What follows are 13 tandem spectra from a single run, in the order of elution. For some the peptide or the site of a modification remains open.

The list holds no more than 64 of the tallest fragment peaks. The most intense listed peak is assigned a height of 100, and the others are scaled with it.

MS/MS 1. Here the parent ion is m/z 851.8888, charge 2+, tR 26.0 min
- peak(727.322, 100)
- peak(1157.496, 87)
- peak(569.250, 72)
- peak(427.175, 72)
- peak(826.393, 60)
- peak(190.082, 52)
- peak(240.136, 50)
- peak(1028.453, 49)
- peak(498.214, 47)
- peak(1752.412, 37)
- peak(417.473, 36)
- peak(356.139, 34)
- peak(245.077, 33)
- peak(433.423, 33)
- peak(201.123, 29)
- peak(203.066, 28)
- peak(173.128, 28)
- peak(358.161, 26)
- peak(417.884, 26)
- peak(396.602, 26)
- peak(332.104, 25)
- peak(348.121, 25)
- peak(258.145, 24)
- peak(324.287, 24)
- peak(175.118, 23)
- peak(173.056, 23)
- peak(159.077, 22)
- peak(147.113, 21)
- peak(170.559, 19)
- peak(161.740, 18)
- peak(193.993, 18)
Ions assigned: 190.082 y2 +GN, 356.139 b3 +MSH, 427.175 b4 +A, 498.214 b5 +A, 569.250 b6 +A, 727.322 b8 +TG, 826.393 b9 +V, 1028.453 b11 +SD, 1157.496 b12 +E, 173.056 y2-17, 159.077 TG internal, 173.128 TV-28 internal, 201.123 TV internal, 203.066 SD internal, 240.136 TGV-18 internal, 245.077 DE internal, 258.145 TGV internal
Best match: MSHAAATGVSDEVGTVGN [secure, 99%]
Mods: none | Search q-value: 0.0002

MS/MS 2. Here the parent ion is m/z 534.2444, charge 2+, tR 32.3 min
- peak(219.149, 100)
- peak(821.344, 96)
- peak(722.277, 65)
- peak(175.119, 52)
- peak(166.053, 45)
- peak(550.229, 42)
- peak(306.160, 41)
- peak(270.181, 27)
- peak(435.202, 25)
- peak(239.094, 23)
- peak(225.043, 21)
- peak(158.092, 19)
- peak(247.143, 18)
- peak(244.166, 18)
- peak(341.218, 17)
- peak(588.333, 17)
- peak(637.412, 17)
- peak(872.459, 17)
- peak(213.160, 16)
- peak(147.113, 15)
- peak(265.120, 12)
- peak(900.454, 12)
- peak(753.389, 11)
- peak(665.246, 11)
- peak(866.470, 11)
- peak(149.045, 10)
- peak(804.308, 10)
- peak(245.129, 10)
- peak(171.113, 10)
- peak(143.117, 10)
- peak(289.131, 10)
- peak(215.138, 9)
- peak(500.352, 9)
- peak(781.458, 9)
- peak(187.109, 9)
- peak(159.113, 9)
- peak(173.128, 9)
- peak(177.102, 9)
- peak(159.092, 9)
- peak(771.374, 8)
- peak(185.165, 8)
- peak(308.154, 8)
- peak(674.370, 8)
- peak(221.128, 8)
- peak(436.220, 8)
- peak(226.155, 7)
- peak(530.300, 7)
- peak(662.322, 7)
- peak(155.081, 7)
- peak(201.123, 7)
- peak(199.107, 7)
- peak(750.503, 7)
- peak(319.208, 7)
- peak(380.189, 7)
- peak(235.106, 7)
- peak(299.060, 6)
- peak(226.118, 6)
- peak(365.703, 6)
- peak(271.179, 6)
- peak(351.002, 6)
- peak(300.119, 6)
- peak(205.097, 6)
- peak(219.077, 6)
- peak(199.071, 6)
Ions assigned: 175.119 y1 +R, 306.160 y2 +M, 435.202 y3 +E, 550.229 y4 +D, 722.277 y6 +GD, 821.344 y7 +V, 247.143 b2 +FV, 158.092 y1-17, 289.131 y2-17, 219.149 a2
Best match: FVVGDDEMR [secure, 99%]
Mods: none | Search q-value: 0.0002

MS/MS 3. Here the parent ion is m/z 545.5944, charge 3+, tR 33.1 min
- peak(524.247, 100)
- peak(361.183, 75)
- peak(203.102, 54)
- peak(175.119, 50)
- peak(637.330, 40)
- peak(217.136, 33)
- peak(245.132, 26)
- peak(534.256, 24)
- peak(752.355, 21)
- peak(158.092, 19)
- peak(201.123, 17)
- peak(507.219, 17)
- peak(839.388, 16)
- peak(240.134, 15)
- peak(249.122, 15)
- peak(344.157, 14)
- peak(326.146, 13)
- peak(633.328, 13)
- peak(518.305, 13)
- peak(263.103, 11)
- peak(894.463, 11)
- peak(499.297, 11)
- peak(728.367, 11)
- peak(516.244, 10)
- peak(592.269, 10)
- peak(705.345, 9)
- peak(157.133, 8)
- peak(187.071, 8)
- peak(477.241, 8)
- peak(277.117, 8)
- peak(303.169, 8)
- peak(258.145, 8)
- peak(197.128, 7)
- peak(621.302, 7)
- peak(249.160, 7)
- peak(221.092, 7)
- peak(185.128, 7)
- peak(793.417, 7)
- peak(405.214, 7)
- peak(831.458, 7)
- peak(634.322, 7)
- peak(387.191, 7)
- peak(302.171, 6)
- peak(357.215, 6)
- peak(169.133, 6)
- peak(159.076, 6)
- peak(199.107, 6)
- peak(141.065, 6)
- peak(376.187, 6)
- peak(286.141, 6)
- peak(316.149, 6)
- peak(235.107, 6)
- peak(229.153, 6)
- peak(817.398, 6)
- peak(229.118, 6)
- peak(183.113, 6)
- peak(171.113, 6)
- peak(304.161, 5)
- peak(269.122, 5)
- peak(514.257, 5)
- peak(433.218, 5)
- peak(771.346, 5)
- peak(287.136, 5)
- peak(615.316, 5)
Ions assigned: 175.119 y1 +R, 304.161 y2 +E, 361.183 y3 +G, 524.247 y4 +Y, 637.330 y5 +L, 752.355 y6 +D, 839.388 y7 +S, 277.117 b2 +FE, 405.214 b3 +K, 534.256 b4 +E, 633.328 b5 +V, 158.092 y1-17, 287.136 y2-17, 344.157 y3-17, 507.219 y4-17, 516.244 b4-18, 615.316 b5-18, 249.122 a2, 159.076 GE-28 internal, 187.071 GE internal, 201.123 EV-28 internal, 221.092 YG internal, 229.118 EV internal, 240.134 EK-18 internal, 258.145 EK internal, 316.149 SDL internal, 357.215 KEV internal
Best match: FEKEVYSDLYGER [secure, 99%]
Mods: none | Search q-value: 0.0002

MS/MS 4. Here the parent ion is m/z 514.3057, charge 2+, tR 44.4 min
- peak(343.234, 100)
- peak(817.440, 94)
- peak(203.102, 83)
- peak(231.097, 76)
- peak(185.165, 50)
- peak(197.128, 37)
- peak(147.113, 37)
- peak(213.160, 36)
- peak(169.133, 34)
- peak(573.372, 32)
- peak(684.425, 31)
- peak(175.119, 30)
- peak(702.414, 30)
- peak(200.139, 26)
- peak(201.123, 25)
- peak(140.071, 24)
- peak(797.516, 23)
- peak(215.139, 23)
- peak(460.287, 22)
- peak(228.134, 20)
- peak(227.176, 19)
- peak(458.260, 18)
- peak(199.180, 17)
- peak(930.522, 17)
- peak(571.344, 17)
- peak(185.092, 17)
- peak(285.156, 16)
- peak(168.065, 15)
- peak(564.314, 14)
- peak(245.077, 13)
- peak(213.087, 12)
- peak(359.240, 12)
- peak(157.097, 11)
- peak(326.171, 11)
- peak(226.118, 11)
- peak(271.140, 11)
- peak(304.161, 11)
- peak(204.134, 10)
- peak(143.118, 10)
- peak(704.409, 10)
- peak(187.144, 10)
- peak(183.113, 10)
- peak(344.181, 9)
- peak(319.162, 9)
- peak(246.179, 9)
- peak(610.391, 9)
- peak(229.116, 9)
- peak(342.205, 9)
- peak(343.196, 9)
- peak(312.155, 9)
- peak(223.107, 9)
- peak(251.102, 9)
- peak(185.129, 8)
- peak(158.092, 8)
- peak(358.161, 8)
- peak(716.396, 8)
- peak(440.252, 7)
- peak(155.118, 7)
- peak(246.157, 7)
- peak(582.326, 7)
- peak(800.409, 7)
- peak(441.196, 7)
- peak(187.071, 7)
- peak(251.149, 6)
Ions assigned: 147.113 y1 +K, 246.179 y2 +V, 343.234 y3 +P, 458.260 y4 +D, 571.344 y5 +L, 684.425 y6 +L, 797.516 y7 +I, 231.097 b2 +TE, 344.181 b3 +I, 440.252 y4-18, 213.087 b2-18, 326.171 b3-18, 203.102 a2, 312.155 DPV internal, 342.205 LLD internal
Best match: TEILLDPVK [secure, 99%]
Mods: none | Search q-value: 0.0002

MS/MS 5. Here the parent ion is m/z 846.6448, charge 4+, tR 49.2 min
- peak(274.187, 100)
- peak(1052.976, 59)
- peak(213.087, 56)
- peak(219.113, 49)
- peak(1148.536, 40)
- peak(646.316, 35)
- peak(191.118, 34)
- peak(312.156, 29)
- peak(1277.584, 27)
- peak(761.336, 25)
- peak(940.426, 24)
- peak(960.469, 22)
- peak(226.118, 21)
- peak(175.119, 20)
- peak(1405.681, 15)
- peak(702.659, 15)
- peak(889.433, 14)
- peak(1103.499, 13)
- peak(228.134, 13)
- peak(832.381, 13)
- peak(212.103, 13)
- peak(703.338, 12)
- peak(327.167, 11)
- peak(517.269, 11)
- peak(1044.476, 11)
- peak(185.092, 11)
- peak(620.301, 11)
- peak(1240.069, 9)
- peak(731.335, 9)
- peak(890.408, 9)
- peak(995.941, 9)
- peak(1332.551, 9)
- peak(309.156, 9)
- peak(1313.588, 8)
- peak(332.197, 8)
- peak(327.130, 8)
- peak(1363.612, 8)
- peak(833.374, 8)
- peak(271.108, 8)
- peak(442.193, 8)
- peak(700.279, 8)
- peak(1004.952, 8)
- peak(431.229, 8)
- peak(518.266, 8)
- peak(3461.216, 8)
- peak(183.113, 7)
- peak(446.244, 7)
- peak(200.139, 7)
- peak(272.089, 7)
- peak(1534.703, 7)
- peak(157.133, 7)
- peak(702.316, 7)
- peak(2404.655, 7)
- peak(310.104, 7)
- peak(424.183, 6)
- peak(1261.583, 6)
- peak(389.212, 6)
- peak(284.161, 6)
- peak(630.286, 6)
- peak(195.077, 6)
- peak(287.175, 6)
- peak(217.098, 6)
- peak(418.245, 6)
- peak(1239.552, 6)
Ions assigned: 175.119 y1 +R, 274.187 y2 +V, 389.212 y3 +D, 517.269 y4 +Q, 646.316 y5 +E, 761.336 y6 +D, 889.433 y7 +K, 960.469 y8 +A, 1148.536 y10 +GM, 1277.584 y11 +E, 1405.681 y12 +K, 703.338 y12^2, 1534.703 y13 +E, 832.381 y14^2 +E, 940.426 y16^2 +TD, 702.316 y18^3 +PQ, 1103.499 y19^2 +T, 1239.552 y22^2 +SGQ, 219.113 b2 +FA, 332.197 b3 +L, 446.244 b4 +N, 1052.976 b19^2, 630.286 y11-18^2, 995.941 y17-17^2, 1044.476 b19-17^2, 191.118 a2, 418.245 a4, 185.092 PD-28 internal, 200.139 AK internal, 212.103 NP internal, 213.087 PD internal, 226.118 PQ internal, 228.134 LN internal, 309.156 QTP-18 internal, 312.156 PDV internal, 327.130 NPD internal, 327.167 QTP internal, 442.193 PQTD internal, 700.279 PQTDEE internal
Best match: FALNPDVFSGQTPQTDEEKEGMAKDEQDVR isolated at M+2 [secure, 98%]
Mods: none | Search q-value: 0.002

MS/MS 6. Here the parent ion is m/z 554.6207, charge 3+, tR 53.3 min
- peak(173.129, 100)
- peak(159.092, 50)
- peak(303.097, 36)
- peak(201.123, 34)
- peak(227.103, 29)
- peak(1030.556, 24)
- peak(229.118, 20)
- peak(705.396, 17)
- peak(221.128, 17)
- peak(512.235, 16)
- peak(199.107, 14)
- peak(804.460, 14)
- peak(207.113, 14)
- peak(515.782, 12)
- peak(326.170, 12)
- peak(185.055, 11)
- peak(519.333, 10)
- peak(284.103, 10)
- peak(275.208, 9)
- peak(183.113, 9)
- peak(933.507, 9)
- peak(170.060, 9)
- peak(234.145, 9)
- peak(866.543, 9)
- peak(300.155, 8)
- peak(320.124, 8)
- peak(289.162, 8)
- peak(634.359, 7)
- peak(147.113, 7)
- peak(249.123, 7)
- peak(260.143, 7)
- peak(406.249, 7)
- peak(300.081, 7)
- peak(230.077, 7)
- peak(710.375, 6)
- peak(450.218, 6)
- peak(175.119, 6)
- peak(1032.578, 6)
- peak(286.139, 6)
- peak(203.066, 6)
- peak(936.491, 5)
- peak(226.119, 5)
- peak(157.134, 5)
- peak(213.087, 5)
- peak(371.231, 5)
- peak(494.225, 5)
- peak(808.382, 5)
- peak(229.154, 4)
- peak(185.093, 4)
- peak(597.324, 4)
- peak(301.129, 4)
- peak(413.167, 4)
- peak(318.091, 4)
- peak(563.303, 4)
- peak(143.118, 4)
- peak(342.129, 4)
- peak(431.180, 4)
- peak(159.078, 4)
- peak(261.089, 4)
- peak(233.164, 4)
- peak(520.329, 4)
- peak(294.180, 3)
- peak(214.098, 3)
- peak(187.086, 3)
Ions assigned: 147.113 y1 +K, 275.208 y2 +K, 406.249 y3 +M, 519.333 y4 +I, 634.359 y5 +D, 705.396 y6 +A, 804.460 y7 +V, 933.507 y8 +E, 1030.556 y9 +P, 515.782 y9^2, 201.123 b2 +SL, 183.113 b2-18, 173.129 a2, 286.139 VAD internal, 300.081 DSD-18 internal, 300.155 EVA internal, 318.091 DSD internal, 326.170 PEV internal, 342.129 DPE internal, 431.180 LDSD internal, 512.235 PEVAD internal
Best match: SLLDSDPEVADIMKK isolated at M+1 [secure, 99%]
Mods: none | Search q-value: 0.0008

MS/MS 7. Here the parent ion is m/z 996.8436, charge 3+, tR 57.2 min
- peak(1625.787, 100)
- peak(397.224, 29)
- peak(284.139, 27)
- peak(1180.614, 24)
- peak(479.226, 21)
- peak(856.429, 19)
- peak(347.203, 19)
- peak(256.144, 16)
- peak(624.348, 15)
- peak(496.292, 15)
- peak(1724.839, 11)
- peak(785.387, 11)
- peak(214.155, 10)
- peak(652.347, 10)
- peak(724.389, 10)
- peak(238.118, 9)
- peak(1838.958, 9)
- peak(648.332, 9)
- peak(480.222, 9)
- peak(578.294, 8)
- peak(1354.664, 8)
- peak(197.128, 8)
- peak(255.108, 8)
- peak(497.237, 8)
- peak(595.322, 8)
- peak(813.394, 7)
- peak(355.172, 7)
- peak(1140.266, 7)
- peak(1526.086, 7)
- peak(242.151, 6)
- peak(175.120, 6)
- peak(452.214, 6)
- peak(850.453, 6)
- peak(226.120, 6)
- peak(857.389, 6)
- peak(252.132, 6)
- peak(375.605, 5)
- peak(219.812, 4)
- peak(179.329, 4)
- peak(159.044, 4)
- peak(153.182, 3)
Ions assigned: 175.120 y1 +R, 347.203 y3 +AT, 648.332 y6 +VSD, 785.387 y7 +H, 856.429 y8 +A, 1180.614 y11 +PQV, 1354.664 y13 +SS, 1625.787 y16 +PSS, 813.394 y16^2, 1724.839 y17 +V, 242.151 b2 +QI, 497.237 b5-17, 595.322 b6-18, 850.453 b9-18, 214.155 a2, 197.128 VP internal, 226.120 PQ internal, 256.144 PW-28 internal, 284.139 PW internal, 397.224 PWL internal, 496.292 PWLV internal, 652.347 PSAPWL internal
Best match: QIGNTVPSAPWLVPSSSSPQVAHVSDATR [probable, 90%]
Mods: none | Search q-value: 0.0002

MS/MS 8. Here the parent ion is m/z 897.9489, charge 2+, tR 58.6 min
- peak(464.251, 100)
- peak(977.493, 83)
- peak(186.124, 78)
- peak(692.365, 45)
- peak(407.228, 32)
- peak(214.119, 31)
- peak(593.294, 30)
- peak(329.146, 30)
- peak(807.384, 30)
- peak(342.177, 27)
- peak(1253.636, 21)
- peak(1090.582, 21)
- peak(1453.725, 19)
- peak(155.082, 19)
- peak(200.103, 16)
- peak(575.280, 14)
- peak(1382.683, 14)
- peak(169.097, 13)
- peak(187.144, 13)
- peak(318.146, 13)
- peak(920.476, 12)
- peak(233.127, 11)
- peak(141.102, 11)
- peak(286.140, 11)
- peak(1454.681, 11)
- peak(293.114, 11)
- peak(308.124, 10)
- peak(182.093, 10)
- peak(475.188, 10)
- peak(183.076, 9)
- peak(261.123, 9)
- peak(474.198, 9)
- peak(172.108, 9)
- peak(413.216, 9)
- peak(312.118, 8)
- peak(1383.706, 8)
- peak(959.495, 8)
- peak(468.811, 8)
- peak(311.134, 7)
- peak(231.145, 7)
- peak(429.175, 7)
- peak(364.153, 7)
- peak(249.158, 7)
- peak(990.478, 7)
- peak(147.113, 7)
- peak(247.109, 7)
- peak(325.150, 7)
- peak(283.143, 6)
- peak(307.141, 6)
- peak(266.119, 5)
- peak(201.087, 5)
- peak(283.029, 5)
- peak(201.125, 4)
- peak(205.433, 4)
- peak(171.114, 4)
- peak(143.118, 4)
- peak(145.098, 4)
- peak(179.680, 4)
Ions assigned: 147.113 y1 +K, 407.228 y3 +PY, 464.251 y4 +G, 593.294 y5 +E, 692.365 y6 +V, 807.384 y7 +D, 920.476 y8 +L, 977.493 y9 +G, 1090.582 y10 +L, 1253.636 y11 +Y, 1382.683 y12 +E, 1453.725 y13 +A, 214.119 b2 +NV, 342.177 b3 +Q, 413.216 b4 +A, 575.280 y5-18, 959.495 y9-18, 325.150 b3-17, 186.124 a2, 143.118 LG-28 internal, 155.082 GP internal, 171.114 LG internal, 172.108 QA-28 internal, 183.076 AE-18 internal, 200.103 QA internal, 201.087 AE internal, 233.127 PY-28 internal, 261.123 PY internal, 286.140 GLD internal, 293.114 EY internal, 311.134 QAE-18 internal, 318.146 GPY internal, 329.146 QAE internal, 364.153 AEY internal
Best match: NVQAEYLGLDVEGPYK [secure, 99%]
Mods: none | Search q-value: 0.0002

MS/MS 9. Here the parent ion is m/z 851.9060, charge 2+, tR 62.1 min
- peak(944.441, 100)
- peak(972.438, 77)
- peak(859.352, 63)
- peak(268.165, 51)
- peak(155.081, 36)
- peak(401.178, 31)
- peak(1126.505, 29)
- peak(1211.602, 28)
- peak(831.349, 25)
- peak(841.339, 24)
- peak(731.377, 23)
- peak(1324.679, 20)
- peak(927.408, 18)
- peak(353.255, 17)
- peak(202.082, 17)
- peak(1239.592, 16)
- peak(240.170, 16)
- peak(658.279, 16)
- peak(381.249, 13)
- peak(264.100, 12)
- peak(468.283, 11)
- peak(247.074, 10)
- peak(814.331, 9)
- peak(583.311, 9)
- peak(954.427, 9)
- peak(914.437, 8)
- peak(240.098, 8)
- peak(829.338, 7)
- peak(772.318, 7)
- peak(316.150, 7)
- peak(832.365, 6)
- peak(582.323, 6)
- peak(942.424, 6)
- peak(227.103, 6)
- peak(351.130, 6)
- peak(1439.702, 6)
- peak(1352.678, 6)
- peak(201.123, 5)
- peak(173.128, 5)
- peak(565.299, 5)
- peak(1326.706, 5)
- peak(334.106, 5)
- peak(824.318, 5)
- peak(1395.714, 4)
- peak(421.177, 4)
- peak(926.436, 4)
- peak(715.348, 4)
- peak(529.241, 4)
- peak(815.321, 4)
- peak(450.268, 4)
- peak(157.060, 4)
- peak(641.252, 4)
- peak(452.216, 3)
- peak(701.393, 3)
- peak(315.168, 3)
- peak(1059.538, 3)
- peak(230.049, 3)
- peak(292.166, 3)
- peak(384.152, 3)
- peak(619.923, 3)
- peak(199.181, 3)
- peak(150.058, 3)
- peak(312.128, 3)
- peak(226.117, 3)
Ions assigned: 150.058 y1 +M, 264.100 y2 +N, 351.130 y3 +S, 731.377 y7, 401.178 b3 +RED, 529.241 b5 +GA, 658.279 b6 +E, 772.318 b7 +N, 859.352 b8 +S, 972.438 b9 +I, 1126.505 b11 +PG, 1239.592 b12 +I, 1352.678 b13 +I, 1439.702 b14 +S, 247.074 y2-17, 334.106 y3-17, 384.152 b3-17, 641.252 b6-17, 841.339 b8-18, 421.177 b8-18^2, 954.427 b9-18, 944.441 a9, 1211.602 a12, 1324.679 a13, 155.081 PG internal, 173.128 SI-28 internal, 201.123 SI internal, 202.082 NS internal, 268.165 IPG internal, 315.168 NSI internal, 381.249 IPGI internal, 468.283 PGIIS internal, 582.323 PGIISN internal
Best match: REDGAENSIPGIISNM [secure, 99%]
Mods: none | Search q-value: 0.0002

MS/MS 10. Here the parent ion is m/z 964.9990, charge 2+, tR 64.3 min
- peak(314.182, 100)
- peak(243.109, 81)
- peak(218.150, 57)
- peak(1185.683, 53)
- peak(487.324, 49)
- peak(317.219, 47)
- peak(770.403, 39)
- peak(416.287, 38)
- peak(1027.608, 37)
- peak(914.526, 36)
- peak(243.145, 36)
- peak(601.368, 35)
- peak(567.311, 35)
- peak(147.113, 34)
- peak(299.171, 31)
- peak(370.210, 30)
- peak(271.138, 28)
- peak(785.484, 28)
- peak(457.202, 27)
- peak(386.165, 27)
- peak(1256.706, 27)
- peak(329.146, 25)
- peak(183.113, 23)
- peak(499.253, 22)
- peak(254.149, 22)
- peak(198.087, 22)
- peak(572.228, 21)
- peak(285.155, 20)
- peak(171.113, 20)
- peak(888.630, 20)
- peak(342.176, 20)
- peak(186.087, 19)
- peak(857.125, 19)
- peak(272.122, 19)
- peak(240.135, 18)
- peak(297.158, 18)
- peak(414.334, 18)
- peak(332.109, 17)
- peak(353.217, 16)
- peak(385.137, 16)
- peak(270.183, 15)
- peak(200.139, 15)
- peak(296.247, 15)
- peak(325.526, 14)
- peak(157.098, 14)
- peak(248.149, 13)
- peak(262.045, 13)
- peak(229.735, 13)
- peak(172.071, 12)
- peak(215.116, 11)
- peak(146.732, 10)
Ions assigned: 147.113 y1 +K, 218.150 y2 +A, 317.219 y3 +V, 416.287 y4 +V, 487.324 y5 +A, 601.368 y6 +N, 785.484 y8 +AL, 914.526 y9 +E, 1027.608 y10 +I, 1185.683 y12 +GT, 1256.706 y13 +A, 186.087 b3 +AGG, 243.109 b4 +G, 342.176 b5 +V, 457.202 b6 +D, 572.228 b7 +D, 200.139 y2-18, 215.116 a4, 314.182 a5, 157.098 GV internal, 171.113 AV internal, 172.071 GGG internal, 270.183 AVV internal, 271.138 GGGV internal, 272.122 GVD internal, 285.155 NAV internal, 299.171 ALN internal, 329.146 GGVD internal, 332.109 DDT internal, 370.210 ALNA internal
Best match: AGGGVDDTAGTIEALNAVVAK [secure, 99%]
Mods: none | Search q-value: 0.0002

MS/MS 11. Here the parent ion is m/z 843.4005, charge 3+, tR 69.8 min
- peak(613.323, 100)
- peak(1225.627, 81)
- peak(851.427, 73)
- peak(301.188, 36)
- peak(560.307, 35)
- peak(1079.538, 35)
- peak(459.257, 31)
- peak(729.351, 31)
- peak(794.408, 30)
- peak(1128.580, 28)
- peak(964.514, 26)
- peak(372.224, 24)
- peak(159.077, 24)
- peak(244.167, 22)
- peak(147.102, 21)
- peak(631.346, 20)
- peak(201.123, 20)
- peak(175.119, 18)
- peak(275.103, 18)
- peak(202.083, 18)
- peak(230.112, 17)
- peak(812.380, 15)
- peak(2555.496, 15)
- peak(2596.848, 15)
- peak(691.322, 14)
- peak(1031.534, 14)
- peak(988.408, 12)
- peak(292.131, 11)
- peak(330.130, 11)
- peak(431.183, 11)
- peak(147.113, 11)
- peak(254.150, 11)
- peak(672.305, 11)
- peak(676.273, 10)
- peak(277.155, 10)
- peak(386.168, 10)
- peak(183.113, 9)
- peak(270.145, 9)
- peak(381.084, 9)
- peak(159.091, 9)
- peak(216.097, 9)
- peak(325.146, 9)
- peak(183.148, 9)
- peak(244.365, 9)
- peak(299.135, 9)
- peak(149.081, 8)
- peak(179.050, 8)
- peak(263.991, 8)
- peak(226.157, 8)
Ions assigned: 147.113 y1 +K, 244.167 y2 +P, 301.188 y3 +G, 372.224 y4 +A, 459.257 y5 +S, 560.307 y6 +T, 631.346 y7 +A, 794.408 y8 +Y, 851.427 y9 +G, 964.514 y10 +L, 1079.538 y11 +D, 159.077 b2 +SA, 230.112 b3 +A, 226.157 y2-18, 613.323 y7-18, 299.135 b4-18, 183.113 IS-18 internal, 201.123 IS internal, 202.083 SN internal, 216.097 SQ internal, 292.131 GYA internal, 386.168 QADA internal
Best match: SAASQADADGFISNLDLGYATSAGPK isolated at M+1 [uncertain, 60%]; or SAASQADADGFISN(deam)LDLGYATSAGPK [outside chance, 30%]; or SAASQ(deam)ADADGFISNLDLGYATSAGPK [outside chance, 10%]
A deamidated peptide is hard to tell from a heavier isotope of the unmodified one.

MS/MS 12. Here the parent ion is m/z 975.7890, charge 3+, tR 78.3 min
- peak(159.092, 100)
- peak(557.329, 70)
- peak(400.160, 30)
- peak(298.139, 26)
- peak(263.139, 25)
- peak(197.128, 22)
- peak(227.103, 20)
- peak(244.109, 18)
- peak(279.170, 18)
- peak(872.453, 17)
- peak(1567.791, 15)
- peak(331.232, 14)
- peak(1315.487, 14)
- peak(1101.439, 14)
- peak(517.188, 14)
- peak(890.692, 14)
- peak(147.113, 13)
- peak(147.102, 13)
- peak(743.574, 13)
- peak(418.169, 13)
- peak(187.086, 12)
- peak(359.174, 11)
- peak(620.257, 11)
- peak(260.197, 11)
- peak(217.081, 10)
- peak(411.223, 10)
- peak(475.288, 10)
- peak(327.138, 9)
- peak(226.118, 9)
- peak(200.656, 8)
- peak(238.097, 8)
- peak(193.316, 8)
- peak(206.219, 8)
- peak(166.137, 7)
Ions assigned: 147.113 y1 +K, 260.197 y2 +I, 331.232 y3 +A, 557.329 y5 +PE, 279.170 y5^2, 872.453 y7 +WE, 418.169 b4, 400.160 b4-18, 217.081 DT internal, 227.103 EP internal, 244.109 WG internal, 298.139 PEA internal, 411.223 PEAI internal, 159.092 immonium W
Best match: SSWGVN(deam)GDTGALVDMKDYGVWEPEAIK [uncertain, 60%]

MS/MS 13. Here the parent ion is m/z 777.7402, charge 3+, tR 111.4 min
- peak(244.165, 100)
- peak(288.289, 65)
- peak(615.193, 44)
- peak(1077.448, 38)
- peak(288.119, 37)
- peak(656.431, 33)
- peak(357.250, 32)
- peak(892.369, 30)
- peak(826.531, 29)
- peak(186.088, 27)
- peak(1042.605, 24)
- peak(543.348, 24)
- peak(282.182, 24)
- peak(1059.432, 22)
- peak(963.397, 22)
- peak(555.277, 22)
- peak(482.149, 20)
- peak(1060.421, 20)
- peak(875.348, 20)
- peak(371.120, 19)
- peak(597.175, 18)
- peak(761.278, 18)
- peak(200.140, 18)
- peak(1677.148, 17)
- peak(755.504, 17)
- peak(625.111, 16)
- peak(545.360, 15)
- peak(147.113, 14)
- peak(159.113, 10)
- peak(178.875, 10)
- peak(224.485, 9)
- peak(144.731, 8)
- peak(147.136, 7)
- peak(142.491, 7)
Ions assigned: 147.113 y1 +K, 244.165 y2 +P, 357.250 y3 +L, 543.348 y5 +SV, 656.431 y6 +L, 755.504 y7 +V, 826.531 y8 +A, 1042.605 y10 +SE, 892.369 b8, 963.397 b9 +A, 1077.448 b10 +N, 371.120 b4-17, 615.193 b6-17, 761.278 b7-18, 875.348 b8-17, 1059.432 b10-18, 1060.421 b10-17, 186.088 AN internal, 288.119 SEA internal
Best match: QN(deam)GSEDFLANLVSEAVLSVLPK [secure, 99%]
Mods: deamidation on N2

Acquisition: The analysed material came from Madurella mycetomatis. Sample conditions: strain: MM55; material: mycelia; treatment: iron limitation; time: 7 days; medium: iron-deplete yeast nitrogen base with glucose and glutamine, pH 6.5; extract: SDS lysate, FASP tryptic digest. enzyme=trypsin. Tandem mass spectra were obtained on Q Exactive by means of HCD fragmentation.